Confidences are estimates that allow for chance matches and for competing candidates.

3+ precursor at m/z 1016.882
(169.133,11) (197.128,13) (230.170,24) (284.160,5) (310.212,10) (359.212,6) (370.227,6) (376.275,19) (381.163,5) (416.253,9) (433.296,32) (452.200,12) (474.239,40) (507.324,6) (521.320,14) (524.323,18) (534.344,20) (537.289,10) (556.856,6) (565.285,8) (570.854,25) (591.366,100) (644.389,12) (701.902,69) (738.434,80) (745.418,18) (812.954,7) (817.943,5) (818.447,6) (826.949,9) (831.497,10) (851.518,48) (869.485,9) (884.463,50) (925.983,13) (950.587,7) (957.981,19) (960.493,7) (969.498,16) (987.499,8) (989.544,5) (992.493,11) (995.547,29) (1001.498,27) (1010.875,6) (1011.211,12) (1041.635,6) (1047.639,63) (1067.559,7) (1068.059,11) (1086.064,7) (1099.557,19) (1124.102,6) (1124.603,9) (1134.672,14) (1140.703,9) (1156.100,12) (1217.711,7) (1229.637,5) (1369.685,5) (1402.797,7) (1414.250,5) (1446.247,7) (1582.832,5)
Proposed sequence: (tmt)-EDK(tmt)PIVFDSYDM(ox)SPVLFGTGK(tmt)
Chance of being right: 0.99
Molecular formula: C131[13C]12H221N26[15N]3O41S; Monoisotopic mass: 3047.6134 Da; Intensity explained: 84%; Bonds covered: 19 of 20; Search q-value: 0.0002; Precursor neutral mass: 3047.624 Da; Order taken from the database: P4-I5
Labelled peaks: 169.133: internal PV-CO; 197.128: internal PV; 230.170: intact tag; 284.160: internal SPV; 310.212: internal PIV; 359.212: b(1); 376.275: y(1); 416.253: b(3)^2; 433.296: y(2); 474.239: b(2); 521.320: b(5)^2; 524.323: y(8)^2; 534.344: y(3); 570.854: b(6)^2; 591.366: y(4); 644.389: b(7)^2; 701.902: b(8)^2; 738.434: y(5); 745.418: b(9)^2; 817.943: b(10)-H2O^2; 818.447: b(10)-H2O^2 M+1; 826.949: b(10)^2; 831.497: b(3); 851.518: y(6); 884.463: b(11)^2; 950.587: y(7); 957.981: b(12)^2; 992.493: b(13)-H2O^2; 995.547: p-CH4SO^3; 1001.498: b(13)^2; 1010.875: p-H2O^3; 1011.211: p-NH3^3; 1041.635: b(5); 1047.639: y(8); 1099.557: b(15)^2; 1134.672: y(9); 1140.703: b(6); 1156.100: b(16)^2; 1217.711: y(10)-CH4SO; 1229.637: b(17)^2; 1402.797: b(8); 1582.832: y(13)-CH4SO

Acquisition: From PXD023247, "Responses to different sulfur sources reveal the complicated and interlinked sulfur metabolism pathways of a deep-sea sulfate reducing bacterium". The sample is from Oceanidesulfovibrio marinus. Sample details: run type: fraction series; strain: CS1; material: cells. The protease used was trypsin. Acquisition: HCD on Q Exactive Plus.